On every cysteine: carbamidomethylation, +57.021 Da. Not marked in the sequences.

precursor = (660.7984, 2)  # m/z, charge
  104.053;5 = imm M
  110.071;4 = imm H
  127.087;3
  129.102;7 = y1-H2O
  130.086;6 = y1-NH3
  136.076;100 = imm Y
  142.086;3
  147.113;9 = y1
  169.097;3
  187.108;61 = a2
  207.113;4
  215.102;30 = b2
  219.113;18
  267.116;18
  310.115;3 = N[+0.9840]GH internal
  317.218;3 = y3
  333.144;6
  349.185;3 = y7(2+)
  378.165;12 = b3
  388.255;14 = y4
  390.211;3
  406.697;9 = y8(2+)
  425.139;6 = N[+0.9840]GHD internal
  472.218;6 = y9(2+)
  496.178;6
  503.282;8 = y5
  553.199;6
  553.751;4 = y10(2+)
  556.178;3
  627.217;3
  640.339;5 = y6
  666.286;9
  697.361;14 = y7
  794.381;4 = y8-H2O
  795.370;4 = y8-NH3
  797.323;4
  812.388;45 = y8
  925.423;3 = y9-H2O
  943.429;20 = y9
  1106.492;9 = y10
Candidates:
- DVYMN[+0.9840]GHDAGLK, probability 0.99
Elemental formula: C56H85N15O20S; Monoisotopic mass: 1319.5816 Da; Bond coverage: 9 of 11; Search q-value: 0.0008; Precursor neutral mass: 1319.582 Da

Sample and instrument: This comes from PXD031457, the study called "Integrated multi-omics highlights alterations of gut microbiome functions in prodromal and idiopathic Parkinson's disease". Experimental condition: organism: human gut metagenome; material: feces. Protease: trypsin. Recorded on Q Exactive HF.